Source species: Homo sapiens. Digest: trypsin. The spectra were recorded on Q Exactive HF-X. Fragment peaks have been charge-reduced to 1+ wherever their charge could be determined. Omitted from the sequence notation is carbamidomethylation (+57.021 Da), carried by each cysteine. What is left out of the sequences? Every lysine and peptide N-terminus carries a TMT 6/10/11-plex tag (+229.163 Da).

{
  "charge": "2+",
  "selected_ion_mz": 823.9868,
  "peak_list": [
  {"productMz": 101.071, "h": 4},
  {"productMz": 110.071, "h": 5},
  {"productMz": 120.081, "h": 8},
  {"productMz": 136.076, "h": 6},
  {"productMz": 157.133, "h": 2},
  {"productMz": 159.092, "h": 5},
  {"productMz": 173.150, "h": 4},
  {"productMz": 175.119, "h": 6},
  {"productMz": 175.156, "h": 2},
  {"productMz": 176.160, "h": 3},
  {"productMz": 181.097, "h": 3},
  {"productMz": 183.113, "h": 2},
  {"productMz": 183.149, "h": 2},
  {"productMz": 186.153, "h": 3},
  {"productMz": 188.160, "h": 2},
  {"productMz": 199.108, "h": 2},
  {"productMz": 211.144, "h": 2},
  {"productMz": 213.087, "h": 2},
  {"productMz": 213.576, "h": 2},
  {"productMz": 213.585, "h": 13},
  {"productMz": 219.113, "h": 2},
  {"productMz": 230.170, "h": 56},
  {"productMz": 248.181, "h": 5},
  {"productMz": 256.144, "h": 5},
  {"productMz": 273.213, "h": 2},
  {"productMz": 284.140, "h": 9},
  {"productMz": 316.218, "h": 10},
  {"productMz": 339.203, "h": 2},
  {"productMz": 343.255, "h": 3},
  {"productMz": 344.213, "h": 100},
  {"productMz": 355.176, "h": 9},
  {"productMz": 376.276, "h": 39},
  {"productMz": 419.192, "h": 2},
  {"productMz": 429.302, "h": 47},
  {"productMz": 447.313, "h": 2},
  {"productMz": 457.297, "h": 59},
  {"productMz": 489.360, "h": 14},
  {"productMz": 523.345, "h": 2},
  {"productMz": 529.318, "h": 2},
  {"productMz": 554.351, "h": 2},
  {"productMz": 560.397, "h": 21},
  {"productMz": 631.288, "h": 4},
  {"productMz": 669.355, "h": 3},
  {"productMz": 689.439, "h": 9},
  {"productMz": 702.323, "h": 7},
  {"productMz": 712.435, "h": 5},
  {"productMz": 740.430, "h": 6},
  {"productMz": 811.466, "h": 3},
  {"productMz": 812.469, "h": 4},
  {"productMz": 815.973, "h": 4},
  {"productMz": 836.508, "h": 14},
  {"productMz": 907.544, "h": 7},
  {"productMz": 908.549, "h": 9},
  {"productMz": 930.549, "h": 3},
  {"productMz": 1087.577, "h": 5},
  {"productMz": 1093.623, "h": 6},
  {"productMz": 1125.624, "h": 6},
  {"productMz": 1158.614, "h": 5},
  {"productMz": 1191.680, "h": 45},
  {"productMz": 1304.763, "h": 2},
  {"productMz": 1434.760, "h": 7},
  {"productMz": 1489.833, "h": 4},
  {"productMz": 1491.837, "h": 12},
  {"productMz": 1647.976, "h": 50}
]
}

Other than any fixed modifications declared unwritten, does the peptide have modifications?
No, none to report.

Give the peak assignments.
y(1) +K at 376.28 | y(2) +I at 489.36 | y(3) +A at 560.40 | y(4) +E at 689.44 | y(5) +F at 836.51 | y(6) +A at 907.54 | y(7) +W at 1093.62 | b(1) +N at 344.21 | b(2) +I at 457.30 | b(3) +P at 554.35 | b(4) +W at 740.43 | b(5) +A at 811.47 | b(7) +FE at 1087.58 | b(8) +A at 1158.61 | a(1) at 316.22 | a(2) at 429.30 | a(4) at 712.44 | internal IP-CO at 183.15 | internal IP at 211.14 | internal AF at 219.11 | internal PW-CO at 256.14 | internal PW at 284.14 | internal PWA at 355.18 | internal AFEA at 419.19 | internal PWAFE at 631.29 | internal PWAFEA at 702.32 | immonium F at 120.08 | immonium W at 159.09 | tag ion at 230.17

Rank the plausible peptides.
NIPWAFEAIK
ID confidence: secure

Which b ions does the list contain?
b1, b2, b3, b4, b5, b7 and b8.

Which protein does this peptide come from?
Protein mono-ADP-ribosyltransferase PARP4 (PARP4, Q9UKK3), residues 1661 to 1670.

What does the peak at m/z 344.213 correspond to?
The ion b(1) accounts for m/z 344.213: the first residue (N), charge 1+.